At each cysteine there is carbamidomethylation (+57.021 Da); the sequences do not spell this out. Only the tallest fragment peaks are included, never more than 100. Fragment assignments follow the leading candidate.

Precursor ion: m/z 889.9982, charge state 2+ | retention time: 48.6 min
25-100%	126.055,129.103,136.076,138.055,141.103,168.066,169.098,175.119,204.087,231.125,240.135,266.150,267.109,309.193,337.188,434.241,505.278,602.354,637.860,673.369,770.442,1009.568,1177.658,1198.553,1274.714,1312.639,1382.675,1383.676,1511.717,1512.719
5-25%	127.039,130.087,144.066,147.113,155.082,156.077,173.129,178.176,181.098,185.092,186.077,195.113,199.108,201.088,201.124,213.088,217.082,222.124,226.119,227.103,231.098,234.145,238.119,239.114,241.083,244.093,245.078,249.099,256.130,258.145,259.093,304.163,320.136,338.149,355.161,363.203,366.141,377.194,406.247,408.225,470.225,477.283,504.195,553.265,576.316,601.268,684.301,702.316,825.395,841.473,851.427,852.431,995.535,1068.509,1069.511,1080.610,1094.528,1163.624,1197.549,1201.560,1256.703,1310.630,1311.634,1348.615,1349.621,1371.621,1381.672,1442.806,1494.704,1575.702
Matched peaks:
147.113,y1
234.145,y2
602.354,y6
770.442,y8
841.473,y9
1009.568,y11
1080.610,y12
637.860,y14++
1442.806,y16
169.098,b2
266.150,b3
337.188,b4
434.241,b5
505.278,b6
129.103,y1-H2O
130.087,y1-NH3
141.103,a2
309.193,a4
406.247,a5
477.283,a6
226.119,internal-APG
238.119,internal-PGT-H2O
240.135,internal-APA
256.130,internal-PGT
363.203,internal-PAPP
408.225,internal-PAPAA
Likeliest peptide: PAPAPAPPAPAAPAPGTLSK
Confidence: secure
Calculated monoisotopic mass: 1777.9727 Da; Mass error: +5.2 ppm; Bond coverage: 12 of 19; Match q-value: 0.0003; Protein match: Voltage-dependent calcium channel gamma-8 subunit (Cacng8, Q8VHW2); Protein's organism: Mus musculus; Specificity: one end was not made by the enzyme

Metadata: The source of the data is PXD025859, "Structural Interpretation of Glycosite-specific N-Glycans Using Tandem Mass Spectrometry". The sample: organism: Mus musculus; material: brain; treatment: sialidase. Protease used: trypsin. Spectra from Orbitrap Fusion Lumos, fragmentation method HCD.